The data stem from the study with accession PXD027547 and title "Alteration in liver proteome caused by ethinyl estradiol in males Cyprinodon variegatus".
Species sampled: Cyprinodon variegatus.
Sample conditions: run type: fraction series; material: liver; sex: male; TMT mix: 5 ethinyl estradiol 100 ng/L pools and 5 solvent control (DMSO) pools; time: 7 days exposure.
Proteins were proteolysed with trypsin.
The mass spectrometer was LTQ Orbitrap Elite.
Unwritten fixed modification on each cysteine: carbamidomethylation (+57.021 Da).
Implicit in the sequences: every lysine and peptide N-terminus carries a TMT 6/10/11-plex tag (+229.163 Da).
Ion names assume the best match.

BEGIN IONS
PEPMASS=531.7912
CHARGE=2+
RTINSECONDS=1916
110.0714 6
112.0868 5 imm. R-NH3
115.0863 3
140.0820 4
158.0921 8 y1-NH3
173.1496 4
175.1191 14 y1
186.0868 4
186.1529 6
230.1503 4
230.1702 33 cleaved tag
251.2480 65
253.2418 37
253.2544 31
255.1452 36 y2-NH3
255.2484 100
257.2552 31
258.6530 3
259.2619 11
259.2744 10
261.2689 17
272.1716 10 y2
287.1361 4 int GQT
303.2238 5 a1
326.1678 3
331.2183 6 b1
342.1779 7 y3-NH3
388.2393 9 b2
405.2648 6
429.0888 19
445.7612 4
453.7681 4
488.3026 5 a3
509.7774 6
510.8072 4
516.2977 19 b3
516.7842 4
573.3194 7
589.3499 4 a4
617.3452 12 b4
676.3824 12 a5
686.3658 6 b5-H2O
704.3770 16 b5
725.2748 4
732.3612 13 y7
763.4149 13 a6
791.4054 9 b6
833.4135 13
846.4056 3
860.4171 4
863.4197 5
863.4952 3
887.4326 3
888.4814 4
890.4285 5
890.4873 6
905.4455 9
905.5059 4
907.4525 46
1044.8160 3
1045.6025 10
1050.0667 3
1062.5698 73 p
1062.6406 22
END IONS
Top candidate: TGQTSSPR
Conf.: almost certain
Molecular formula: C40[13C]4H76N13[15N]O16; Calculated monoisotopic mass: 1061.5668 Da; Error: +1.0 ppm; Bonds covered: 7 of 7; Protein match: chymotrypsin (A0A3Q2E057); Residues whose order the peaks leave open: none